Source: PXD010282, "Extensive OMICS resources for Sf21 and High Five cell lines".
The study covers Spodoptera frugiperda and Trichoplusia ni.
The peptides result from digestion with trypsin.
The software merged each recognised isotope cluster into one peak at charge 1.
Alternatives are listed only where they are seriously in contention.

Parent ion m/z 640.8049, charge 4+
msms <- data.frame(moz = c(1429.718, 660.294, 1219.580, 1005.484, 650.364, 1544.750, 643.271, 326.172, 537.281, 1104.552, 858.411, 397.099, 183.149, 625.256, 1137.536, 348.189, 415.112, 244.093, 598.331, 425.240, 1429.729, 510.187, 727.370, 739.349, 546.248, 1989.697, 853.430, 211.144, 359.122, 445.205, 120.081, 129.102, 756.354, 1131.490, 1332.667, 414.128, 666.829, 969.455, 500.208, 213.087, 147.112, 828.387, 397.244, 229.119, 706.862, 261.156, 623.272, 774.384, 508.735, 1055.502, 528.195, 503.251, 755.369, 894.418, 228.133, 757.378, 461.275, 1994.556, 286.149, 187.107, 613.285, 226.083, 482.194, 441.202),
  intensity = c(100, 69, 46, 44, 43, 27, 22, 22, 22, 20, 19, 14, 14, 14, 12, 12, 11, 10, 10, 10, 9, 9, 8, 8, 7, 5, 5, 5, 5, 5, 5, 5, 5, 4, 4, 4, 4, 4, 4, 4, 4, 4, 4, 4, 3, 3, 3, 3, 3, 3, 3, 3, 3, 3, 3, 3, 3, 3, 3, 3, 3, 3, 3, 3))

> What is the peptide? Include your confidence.
KNSDTNINEDPLDVFMEHISNK
Probability correct: 0.99

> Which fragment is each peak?
147.11 [y1] | 261.16 [y2] | 348.19 [y3] | 461.28 [y4] | 598.33 [y5] | 727.37 [y6] | 858.41 [y7] | 1005.48 [y8] | 503.25 [y8 2+] | 1104.55 [y9] | 1219.58 [y10] | 1332.67 [y11] | 666.83 [y11 2+] | 1429.72 [y12] | 1544.75 [y13] | 894.42 [y15 2+] | 445.21 [b4] | 546.25 [b5] | 660.29 [b6] | 508.74 [b9 2+] | 1131.49 [b10] | 129.10 [y1-H2O] | 828.39 [y14-H2O 2+] | 643.27 [b6-NH3] | 755.37 [b7-H2O] | 756.35 [b7-NH3] | 183.15 [internal-PL-CO] | 211.14 [internal-PL] | 213.09 [internal-DP] | 226.08 [internal-NE-H2O] | 228.13 [internal-NI] | 229.12 [internal-LD] | 244.09 [internal-NE] | 326.17 [internal-DPL] | 359.12 [internal-NED] | 425.24 [internal-PLDV] | 120.08 [F immonium]